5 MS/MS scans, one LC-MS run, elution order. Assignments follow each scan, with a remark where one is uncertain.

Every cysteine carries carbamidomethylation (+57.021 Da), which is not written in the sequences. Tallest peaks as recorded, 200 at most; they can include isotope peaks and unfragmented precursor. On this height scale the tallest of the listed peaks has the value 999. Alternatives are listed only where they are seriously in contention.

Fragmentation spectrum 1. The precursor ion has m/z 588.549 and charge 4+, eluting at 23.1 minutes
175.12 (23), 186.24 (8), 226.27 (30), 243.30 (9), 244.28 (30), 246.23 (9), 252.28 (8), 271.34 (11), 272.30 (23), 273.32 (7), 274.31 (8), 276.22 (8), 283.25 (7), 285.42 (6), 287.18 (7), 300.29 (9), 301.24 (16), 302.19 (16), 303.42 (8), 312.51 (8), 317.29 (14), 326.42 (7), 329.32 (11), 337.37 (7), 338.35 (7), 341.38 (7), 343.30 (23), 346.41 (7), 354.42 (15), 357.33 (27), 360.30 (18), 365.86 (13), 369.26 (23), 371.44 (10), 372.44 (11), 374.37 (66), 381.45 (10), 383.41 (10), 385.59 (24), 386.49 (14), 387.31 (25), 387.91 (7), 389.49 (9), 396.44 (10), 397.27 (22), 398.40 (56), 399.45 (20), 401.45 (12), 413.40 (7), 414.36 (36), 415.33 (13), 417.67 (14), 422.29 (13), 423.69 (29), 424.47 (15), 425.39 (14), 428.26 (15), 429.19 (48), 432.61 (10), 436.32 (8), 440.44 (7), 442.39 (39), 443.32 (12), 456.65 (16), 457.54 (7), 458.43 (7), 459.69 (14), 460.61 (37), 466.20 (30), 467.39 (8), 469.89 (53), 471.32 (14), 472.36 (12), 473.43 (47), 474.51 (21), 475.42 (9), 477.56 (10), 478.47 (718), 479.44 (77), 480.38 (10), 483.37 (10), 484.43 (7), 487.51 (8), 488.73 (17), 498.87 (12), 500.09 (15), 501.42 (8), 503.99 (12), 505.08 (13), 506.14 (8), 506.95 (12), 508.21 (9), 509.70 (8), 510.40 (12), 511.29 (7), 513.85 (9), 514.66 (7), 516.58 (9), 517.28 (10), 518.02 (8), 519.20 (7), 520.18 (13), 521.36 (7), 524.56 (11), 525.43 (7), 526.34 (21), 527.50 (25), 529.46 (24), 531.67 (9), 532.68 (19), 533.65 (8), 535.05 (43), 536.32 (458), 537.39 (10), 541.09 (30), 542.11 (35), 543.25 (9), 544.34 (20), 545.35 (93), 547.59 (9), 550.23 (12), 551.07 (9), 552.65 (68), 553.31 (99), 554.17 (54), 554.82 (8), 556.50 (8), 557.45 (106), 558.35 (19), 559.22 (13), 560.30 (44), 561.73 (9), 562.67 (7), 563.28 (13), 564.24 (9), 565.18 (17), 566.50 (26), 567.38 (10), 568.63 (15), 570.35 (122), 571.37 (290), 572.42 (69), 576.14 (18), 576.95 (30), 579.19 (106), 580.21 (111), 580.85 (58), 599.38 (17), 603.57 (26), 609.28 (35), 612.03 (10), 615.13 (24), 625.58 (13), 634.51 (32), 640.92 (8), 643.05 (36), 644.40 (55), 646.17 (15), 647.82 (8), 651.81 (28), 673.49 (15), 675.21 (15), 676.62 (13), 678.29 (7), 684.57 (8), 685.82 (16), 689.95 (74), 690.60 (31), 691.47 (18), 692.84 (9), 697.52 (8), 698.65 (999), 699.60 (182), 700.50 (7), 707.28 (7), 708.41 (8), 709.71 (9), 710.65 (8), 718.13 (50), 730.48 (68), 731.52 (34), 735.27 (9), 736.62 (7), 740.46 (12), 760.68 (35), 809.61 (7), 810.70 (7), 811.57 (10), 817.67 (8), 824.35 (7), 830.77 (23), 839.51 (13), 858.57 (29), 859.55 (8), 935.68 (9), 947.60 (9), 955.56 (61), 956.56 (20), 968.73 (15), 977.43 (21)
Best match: TPPQRPPPQGGPGQPQGM[+15.9949]QPPGK isolated at M+1
P(correct): 0.80
Could also be: TPPQRPPPQGGPGQ[+0.9840]PQGM[+15.9949]QPPGK (confidence 0.05); anything else (confidence 0.15)
Peak labels, taking the likeliest candidate: 398.40 y4; 399.45 y4 M+1; 478.47 y9++; 526.34 y5; 557.45 b11++; 580.21 b5; 698.65 b14++; 730.48 y7; 731.52 y7 M+1; 858.57 y8; 859.55 y8 M+1; 955.56 y9; 956.56 y9 M+1

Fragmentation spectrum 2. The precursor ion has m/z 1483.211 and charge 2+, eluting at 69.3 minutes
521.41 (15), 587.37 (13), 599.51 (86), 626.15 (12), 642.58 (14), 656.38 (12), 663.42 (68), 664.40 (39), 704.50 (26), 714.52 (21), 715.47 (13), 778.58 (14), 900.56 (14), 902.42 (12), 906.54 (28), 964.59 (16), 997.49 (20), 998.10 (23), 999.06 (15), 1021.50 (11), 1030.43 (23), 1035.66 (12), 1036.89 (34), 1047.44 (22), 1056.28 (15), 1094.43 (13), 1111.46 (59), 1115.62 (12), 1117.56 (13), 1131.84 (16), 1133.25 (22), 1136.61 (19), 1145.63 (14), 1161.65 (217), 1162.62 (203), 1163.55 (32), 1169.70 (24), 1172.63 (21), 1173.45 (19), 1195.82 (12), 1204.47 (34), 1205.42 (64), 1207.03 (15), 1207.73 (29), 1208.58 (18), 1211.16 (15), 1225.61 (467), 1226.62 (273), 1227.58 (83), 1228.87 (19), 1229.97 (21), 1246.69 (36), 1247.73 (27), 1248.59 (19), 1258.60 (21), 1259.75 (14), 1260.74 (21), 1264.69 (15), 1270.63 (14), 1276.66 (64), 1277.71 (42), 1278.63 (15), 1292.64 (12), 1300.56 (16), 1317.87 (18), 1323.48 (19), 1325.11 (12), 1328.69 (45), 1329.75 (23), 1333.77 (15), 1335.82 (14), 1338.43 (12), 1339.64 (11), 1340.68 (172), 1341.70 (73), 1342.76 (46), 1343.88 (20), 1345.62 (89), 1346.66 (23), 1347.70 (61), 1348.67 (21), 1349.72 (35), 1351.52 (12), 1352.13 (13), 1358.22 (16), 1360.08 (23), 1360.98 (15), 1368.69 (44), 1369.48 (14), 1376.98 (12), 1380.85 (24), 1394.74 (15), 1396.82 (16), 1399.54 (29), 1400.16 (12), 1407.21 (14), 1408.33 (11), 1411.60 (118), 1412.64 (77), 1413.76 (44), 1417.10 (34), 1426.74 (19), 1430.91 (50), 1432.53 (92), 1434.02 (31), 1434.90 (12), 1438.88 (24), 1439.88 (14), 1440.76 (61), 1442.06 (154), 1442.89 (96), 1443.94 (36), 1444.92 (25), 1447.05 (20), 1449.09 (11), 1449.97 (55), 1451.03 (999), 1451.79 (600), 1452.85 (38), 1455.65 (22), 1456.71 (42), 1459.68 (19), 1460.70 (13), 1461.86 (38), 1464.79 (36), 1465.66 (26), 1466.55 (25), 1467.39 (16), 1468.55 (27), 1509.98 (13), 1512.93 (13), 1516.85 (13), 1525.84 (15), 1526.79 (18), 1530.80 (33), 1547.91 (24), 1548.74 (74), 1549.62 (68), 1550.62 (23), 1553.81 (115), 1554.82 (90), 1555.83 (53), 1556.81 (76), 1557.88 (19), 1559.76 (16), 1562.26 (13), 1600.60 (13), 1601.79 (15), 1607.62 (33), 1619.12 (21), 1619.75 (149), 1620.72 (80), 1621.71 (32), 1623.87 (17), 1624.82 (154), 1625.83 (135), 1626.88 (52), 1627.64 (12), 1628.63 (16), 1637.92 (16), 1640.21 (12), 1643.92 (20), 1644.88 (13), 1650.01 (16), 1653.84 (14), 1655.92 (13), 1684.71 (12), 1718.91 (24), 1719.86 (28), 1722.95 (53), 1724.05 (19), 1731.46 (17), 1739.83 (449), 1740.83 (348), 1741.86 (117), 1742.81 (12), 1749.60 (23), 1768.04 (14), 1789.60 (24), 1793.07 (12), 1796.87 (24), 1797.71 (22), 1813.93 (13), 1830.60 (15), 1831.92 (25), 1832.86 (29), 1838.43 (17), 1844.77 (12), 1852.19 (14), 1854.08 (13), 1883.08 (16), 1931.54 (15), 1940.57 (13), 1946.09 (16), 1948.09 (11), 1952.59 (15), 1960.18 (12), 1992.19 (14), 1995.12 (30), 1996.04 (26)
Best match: VEQAEFSDLNLVAHAN[+0.9840]GGFSVDM[+15.9949]EVLR isolated at M+1
P(correct): 0.80
Could also be: anything else (confidence 0.20)
Peak labels: 663.42 y5; 906.54 b8; 1111.46 y9; 1225.61 y11; 1226.62 y11 M+1; 1246.69 b11; 1247.73 b11 M+1; 1328.69 b12-NH3; 1329.75 b12-NH3 M+1; 1340.68 y12; 1341.70 y12 M+1; 1345.62 b12; 1346.66 b12 M+1; 1368.69 y25++; 1411.60 y13; 1412.64 y13 M+1; 1530.80 y14-H2O; 1548.74 y14; 1549.62 y14 M+1; 1553.81 b14; 1554.82 b14 M+1; 1619.75 y15; 1620.72 y15 M+1; 1624.82 b15; 1625.83 b15 M+1; 1718.91 y16; 1719.86 y16 M+1; 1739.83 b16; 1740.83 b16 M+1; 1796.87 b17; 1797.71 b17 M+1; 1831.92 y17; 1832.86 y17 M+1

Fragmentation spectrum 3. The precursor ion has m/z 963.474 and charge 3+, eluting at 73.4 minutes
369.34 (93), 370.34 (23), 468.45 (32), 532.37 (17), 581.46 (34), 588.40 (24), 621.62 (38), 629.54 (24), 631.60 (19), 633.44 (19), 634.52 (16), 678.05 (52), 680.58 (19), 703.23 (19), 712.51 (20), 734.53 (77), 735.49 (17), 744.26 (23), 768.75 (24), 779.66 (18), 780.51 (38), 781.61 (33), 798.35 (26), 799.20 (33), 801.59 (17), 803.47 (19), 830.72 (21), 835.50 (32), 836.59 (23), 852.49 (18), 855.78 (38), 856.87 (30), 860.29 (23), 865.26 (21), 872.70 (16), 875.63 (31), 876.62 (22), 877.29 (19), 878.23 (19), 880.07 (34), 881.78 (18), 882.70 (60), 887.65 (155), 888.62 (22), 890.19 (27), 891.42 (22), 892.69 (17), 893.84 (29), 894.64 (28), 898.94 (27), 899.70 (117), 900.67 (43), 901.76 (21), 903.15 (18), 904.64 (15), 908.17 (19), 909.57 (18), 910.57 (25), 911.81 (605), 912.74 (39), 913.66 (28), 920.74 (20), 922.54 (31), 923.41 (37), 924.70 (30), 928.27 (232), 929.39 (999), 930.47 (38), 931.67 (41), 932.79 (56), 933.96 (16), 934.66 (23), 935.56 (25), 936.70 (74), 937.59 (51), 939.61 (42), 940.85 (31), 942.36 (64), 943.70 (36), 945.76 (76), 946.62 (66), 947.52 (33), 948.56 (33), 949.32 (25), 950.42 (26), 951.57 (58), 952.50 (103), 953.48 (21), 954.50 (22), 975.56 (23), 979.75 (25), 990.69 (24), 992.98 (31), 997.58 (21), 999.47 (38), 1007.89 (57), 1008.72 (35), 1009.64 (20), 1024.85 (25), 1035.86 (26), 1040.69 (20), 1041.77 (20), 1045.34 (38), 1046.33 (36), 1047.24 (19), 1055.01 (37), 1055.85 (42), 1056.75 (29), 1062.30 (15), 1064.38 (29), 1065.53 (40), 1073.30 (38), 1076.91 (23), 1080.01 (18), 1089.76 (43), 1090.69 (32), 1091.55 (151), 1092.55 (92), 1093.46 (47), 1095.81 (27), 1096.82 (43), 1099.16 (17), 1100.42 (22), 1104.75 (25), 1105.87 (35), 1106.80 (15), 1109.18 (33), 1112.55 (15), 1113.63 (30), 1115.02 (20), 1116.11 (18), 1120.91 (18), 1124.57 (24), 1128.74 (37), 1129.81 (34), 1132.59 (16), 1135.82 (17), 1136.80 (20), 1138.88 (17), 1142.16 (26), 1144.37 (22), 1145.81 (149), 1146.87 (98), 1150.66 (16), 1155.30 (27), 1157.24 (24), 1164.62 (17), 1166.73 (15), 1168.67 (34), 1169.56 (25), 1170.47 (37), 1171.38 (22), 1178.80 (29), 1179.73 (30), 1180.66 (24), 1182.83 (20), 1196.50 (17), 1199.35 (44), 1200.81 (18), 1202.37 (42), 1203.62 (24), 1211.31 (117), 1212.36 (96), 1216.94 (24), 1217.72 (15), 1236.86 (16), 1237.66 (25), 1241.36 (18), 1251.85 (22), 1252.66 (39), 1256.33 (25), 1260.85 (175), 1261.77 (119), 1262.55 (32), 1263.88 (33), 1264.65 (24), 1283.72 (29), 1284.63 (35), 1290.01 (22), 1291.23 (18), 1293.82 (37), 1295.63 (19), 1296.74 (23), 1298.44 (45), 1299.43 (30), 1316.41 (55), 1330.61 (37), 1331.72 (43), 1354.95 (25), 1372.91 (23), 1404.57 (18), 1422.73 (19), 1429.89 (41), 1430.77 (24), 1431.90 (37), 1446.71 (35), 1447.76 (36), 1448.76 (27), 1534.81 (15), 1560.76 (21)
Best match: no peptide assigned

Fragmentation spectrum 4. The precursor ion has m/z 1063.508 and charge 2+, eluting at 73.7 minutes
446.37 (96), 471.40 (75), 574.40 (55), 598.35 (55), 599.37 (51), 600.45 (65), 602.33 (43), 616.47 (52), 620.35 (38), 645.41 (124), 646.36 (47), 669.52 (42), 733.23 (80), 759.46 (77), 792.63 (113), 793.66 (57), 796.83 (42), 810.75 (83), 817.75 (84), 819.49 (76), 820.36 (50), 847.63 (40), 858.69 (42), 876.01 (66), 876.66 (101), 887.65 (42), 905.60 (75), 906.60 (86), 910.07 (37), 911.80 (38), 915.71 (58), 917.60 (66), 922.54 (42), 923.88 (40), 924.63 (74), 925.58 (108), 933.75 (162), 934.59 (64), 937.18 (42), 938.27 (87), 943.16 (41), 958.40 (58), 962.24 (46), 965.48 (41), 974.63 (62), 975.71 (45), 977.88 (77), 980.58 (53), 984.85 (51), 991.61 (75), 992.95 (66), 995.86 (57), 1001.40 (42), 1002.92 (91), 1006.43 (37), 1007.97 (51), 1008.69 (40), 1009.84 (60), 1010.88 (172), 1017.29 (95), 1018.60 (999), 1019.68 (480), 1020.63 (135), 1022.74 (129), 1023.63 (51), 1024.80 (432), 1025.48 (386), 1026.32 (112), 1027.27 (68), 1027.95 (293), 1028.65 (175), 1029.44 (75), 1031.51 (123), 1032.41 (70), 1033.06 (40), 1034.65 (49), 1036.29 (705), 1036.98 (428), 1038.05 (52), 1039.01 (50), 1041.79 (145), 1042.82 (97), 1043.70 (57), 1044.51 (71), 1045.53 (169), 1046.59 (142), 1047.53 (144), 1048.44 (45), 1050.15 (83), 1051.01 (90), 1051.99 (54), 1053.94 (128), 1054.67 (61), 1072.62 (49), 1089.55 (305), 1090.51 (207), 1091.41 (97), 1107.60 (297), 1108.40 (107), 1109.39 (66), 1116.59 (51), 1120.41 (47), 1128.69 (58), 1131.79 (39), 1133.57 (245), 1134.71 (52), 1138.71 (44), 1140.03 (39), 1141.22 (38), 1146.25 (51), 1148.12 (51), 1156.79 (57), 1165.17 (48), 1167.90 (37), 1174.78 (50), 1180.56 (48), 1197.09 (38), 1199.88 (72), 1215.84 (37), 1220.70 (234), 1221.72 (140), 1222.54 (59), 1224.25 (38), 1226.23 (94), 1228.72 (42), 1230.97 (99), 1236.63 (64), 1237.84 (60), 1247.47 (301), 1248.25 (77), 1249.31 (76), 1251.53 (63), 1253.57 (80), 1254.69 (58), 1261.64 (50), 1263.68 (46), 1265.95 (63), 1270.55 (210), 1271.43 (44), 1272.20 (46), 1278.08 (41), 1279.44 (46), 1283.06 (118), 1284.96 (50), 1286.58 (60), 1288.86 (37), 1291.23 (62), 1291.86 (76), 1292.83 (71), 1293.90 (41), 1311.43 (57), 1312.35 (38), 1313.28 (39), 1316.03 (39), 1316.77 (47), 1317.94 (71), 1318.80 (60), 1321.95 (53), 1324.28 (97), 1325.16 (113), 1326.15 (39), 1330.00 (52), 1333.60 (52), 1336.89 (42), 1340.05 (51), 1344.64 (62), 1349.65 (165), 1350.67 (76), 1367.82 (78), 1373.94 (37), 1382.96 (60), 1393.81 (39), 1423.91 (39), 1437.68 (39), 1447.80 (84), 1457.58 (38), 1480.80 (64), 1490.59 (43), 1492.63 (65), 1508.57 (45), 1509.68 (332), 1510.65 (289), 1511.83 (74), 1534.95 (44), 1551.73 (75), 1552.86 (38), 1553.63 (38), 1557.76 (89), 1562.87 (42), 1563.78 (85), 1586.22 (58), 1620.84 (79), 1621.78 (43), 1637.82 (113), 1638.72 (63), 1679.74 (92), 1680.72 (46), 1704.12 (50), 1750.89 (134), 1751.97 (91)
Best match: QFVLQCESDPEFAQWLK isolated at M+1
P(correct): 0.99
Peak labels: 446.37 y3; 574.40 y4; 598.35 b5-H2O; 616.47 b5; 645.41 y5; 646.36 y5 M+1; 759.46 b6-NH3; 925.58 y15++; 1018.60 y8; 1019.68 y8 M+1; 1053.94 precursor-H2O++; 1089.55 b9-H2O; 1107.60 b9; 1108.40 b9 M+1; 1116.59 y9-NH3; 1133.57 y9; 1134.71 y9 M+1; 1220.70 y10; 1221.72 y10 M+1; 1333.60 b11; 1349.65 y11; 1350.67 y11 M+1; 1492.63 y12-NH3; 1509.68 y12; 1510.65 y12 M+1; 1551.73 b13; 1552.86 b13 M+1; 1637.82 y13; 1638.72 y13 M+1; 1679.74 b14; 1680.72 b14 M+1; 1750.89 y14; 1751.97 y14 M+1

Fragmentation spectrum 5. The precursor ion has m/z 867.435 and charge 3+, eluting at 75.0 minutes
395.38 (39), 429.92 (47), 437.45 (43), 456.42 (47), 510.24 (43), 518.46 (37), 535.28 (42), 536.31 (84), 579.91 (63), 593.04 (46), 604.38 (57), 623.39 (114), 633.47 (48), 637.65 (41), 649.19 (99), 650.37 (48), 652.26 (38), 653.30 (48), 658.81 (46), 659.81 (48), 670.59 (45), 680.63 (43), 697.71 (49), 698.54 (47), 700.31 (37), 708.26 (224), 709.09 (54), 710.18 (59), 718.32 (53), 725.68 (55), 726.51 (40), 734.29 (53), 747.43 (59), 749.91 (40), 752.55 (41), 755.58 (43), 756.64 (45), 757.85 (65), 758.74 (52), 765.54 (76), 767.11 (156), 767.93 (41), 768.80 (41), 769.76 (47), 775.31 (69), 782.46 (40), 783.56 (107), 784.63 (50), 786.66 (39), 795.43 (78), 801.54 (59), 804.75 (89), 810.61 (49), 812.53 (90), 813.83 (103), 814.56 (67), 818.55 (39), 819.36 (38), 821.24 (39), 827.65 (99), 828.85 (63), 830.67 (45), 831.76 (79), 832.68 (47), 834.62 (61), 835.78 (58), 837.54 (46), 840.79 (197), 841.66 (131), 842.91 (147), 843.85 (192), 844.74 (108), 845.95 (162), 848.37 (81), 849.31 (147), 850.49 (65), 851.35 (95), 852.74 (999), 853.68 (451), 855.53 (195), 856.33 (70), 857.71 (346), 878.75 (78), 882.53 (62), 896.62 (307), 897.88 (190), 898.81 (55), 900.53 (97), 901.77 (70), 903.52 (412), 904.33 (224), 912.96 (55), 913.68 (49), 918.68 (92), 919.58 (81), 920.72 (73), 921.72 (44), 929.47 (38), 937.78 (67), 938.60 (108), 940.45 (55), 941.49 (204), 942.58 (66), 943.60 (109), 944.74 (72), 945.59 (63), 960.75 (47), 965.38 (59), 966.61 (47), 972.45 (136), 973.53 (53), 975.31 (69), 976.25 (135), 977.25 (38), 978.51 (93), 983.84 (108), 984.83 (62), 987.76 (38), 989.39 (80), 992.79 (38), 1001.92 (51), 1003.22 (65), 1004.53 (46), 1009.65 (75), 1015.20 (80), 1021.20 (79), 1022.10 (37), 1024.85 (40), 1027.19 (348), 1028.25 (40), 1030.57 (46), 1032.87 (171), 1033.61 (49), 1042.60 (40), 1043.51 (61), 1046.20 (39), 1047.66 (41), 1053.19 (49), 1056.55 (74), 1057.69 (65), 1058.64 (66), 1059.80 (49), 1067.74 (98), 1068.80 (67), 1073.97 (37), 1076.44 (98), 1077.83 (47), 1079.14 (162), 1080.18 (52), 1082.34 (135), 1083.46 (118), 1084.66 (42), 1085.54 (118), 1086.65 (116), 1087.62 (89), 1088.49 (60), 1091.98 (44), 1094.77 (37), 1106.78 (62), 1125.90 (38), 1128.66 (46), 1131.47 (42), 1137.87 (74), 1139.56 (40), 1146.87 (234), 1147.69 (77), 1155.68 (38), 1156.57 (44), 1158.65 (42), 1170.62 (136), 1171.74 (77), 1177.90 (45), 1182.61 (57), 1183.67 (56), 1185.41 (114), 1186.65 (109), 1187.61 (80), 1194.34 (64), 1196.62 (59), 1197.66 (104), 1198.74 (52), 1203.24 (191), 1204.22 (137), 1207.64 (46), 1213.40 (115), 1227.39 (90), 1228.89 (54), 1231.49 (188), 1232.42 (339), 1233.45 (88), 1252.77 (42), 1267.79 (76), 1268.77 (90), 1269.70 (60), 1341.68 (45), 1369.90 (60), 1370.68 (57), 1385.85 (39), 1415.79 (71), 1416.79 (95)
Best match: VLLSAIEGIPGSDYVNAN[+0.9840]YIDGYR
P(correct): 0.85
Could also be: VLLSAIEGIPGSDYVN[+0.9840]ANYIDGYR (confidence 0.05)
The peaks do not settle the modification site.
Peak labels, taking the likeliest candidate: 510.24 y4; 623.39 y5; 783.56 b8; 784.63 b8 M+1; 804.75 y14++; 852.74 y15++; 896.62 b9; 972.45 y8; 973.53 y8 M+1; 989.39 b19++; 1185.41 y10; 1252.77 b13; 1415.79 b14

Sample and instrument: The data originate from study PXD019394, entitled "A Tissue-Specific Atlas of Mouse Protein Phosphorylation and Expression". The sample was prepared from Mus musculus. Part of a tissue atlas of mouse protein expression and phosphorylation across nine tissues. These runs hold brain protein expression profiled by GeLC-MS, with 12 gel slices, and testis phosphoproteome profiled by SCX fractionation and IMAC enrichment, with 12 fractions each injected twice. Conditions of this sample: run type: fraction series; material: brain; extract: whole proteome, in-gel tryptic digest; fraction: 6. Digestion protease: trypsin. MS2 spectra: CID, acquired on LTQ Orbitrap. Expect fragment mass errors of up to 0.5 m/z.